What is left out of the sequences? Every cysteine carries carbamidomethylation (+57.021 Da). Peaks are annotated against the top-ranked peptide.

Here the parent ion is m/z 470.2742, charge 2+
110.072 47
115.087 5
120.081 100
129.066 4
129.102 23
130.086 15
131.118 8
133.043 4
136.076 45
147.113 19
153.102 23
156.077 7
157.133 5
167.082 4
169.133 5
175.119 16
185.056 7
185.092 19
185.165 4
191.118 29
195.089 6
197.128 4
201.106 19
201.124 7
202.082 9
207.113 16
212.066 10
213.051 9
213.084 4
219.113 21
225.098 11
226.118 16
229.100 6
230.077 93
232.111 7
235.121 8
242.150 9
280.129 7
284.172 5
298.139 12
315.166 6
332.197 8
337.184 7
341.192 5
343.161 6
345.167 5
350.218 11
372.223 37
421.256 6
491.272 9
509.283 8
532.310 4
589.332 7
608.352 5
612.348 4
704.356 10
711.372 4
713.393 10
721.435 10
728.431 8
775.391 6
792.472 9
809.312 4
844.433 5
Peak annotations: H immonium 110.072 | F immonium 120.081 | y1-H2O 129.102 | y1-NH3 130.086 | y1 147.113 | a2 191.118 | b2 219.113 | b3 332.197 | int LVH 350.218 | y3 372.223 | int ALVH 421.256 | y4-H2O 491.272 | y4 509.283 | y5 608.352 | y6 721.435 | y7 792.472
First choice: FALVHPQK
Certainty: 99%
Modifications: none
Chemical formula: C45H70N12O10
Theoretical neutral mass: 938.5338 Da
Precursor mass error: +0.1 ppm
Bonds covered: 6 of 7
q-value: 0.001
Stretches of unproven order: P6-Q7

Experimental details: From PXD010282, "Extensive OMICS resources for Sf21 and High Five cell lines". Species in the dataset: Spodoptera frugiperda and Trichoplusia ni. Experimental condition: strain: Sf21; material: cells; extract: tryptic peptides, high pH reversed-phase prefractionated; method: MaxQuant Andromeda peak list, HCD FTMS. The enzyme used for digestion was trypsin. The software merged each recognised isotope cluster into one peak at charge 1.